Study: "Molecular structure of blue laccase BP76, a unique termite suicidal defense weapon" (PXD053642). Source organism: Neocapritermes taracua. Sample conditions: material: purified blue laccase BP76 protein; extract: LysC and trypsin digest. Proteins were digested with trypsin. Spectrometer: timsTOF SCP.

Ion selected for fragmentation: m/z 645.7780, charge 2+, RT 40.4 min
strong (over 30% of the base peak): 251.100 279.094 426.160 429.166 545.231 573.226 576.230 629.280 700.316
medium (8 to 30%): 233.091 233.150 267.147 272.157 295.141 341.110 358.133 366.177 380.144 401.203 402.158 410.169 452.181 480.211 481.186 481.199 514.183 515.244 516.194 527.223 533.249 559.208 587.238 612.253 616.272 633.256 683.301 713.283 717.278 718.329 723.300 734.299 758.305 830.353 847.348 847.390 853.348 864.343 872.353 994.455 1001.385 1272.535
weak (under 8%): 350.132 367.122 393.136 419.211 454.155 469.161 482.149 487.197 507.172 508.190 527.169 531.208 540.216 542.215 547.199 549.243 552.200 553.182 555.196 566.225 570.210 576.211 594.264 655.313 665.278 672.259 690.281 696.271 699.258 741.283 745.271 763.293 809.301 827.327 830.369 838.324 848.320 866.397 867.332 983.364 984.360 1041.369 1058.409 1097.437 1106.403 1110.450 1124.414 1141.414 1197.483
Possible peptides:
1. YDFFANNEGTL - 99%
Elemental formula: C59H79N13O20; Share of listed intensity explained: 57%; Cleavages seen: 7 of 10; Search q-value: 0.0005; Protein: Laccase BP76 (A0A0S3AND7); Location: 169-179; Peptide ends: one end was not made by the enzyme; Stretches of unproven order: Y1-D2, A5-N6, T10-L11
Labelled peaks: y2 +TL at 233.150, y4 +EG at 419.211, y5 +N at 533.249, y7 +AN at 718.329, b2 +YD at 279.094, b3 +F at 426.160, b4 +F at 573.226, b6 +AN at 758.305, b7 +N at 872.353, b8 +E at 1001.385, b9 +G at 1058.409, y3-H2O at 272.157, y4-H2O at 401.203, y5-H2O at 515.244, y6-H2O at 629.280, y7-H2O at 700.316, y8-H2O at 847.390, y9-H2O at 994.455, y10-NH3 at 1110.450, b6-NH3 at 741.283, b8-H2O at 983.364, b8-NH3 at 984.360, b9-NH3 at 1041.369, a2 at 251.100, a4 at 545.231, int FF-CO at 267.147, int FF at 295.141, int NNE at 358.133, int FFA at 366.177, int NEGT at 402.158, int DFF at 410.169, int ANNE at 429.166, int DFFA at 481.199